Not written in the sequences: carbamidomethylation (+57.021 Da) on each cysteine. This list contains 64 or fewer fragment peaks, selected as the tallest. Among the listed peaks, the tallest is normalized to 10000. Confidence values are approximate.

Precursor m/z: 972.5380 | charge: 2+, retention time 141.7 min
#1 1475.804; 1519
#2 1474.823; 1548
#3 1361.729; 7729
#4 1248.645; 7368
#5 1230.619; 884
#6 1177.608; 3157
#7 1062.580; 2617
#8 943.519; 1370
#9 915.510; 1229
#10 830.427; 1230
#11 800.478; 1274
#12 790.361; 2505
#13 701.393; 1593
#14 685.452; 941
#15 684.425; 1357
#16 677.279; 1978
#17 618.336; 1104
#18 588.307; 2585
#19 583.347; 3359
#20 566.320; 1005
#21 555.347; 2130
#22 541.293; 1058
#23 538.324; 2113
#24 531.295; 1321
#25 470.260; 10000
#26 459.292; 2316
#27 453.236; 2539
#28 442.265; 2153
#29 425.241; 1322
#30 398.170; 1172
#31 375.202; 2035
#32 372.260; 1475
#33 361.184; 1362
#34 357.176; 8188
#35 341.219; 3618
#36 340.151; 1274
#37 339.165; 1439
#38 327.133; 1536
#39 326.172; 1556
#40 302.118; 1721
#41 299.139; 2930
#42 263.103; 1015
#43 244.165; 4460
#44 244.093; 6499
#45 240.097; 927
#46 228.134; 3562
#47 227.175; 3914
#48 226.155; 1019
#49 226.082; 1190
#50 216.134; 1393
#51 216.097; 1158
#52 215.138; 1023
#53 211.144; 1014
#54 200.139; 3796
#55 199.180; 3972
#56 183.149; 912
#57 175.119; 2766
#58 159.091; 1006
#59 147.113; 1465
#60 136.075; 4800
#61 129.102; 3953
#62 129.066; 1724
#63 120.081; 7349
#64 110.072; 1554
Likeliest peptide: LLNEIIADFDDLLSKPK [0.99]
Elemental formula: C89H146N20O28; Explained intensity: 67%; Bonds covered: 12 of 16; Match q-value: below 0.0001; From protein: Adenylate cyclase type 2 (Adcy2, Q80TL1); Protein positions: 914-930; Stretches of unproven order: D10-L13
What each peak is: y1 147.11 | y2 244.17 | y3 372.26 | y4 459.29 | y8 915.51 | y9 1062.58 | y10 1177.61 | y11 1248.65 | y12 1361.73 | y13 1474.82 | b2 227.18 | b3 341.22 | b4 470.26 | b5 583.35 | y1-H2O 129.10 | y2-H2O 226.16 | y4-NH3 442.27 | y5-NH3 555.35 | b4-NH3 453.24 | b5-NH3 566.32 | a2 199.18 | LN-CO internal 200.14 | NE-CO internal 216.10 | SK internal 216.13 | NE-H2O internal 226.08 | LN internal 228.13 | NE internal 244.09 | DF internal 263.10 | LNE-H2O internal 339.17 | LNE internal 357.18 | imm. F 120.08

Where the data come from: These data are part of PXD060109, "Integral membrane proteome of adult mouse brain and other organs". This sample is of Mus musculus origin. Experimental condition: genotype: wild type; material: forebrain; extract: integral membrane fraction (carbonate-extracted); time: adult. The digesting enzyme was trypsin.